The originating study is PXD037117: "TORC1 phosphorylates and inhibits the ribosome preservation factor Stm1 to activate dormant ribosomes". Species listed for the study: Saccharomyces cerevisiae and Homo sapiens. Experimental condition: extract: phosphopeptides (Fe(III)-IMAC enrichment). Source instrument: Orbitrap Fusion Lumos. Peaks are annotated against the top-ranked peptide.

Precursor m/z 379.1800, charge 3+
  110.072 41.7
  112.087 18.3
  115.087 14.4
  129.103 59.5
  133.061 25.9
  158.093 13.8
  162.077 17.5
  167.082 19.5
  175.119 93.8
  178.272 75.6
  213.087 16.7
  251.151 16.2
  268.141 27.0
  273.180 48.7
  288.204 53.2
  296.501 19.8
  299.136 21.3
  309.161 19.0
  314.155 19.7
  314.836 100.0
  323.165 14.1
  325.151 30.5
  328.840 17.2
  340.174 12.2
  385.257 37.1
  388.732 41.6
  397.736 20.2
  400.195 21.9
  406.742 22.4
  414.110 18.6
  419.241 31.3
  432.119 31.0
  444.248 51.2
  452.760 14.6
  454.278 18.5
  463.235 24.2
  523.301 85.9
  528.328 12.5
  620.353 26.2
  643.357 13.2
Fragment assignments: 112.087 (immonium R-NH3), 158.093 (y1-NH3), 175.119 (y1), 288.204 (y2), 385.257 (y3), 397.736 (y7-H3PO4^2), 400.195 (b3), 454.278 (y4-H3PO4)
Peptide matches:
  DQRPSS(+79.97)PIR (90%)
  DQRPS(+79.97)SPIR (5%)
Modified residues: phosphorylation on S6
Monoisotopic mass: 1134.5183 Da
Mass error: -0.1 ppm
Matched intensity: 22%
Measured neutral mass: 1134.518 Da
Residues the ladder does not order: D1-R3, P4-S6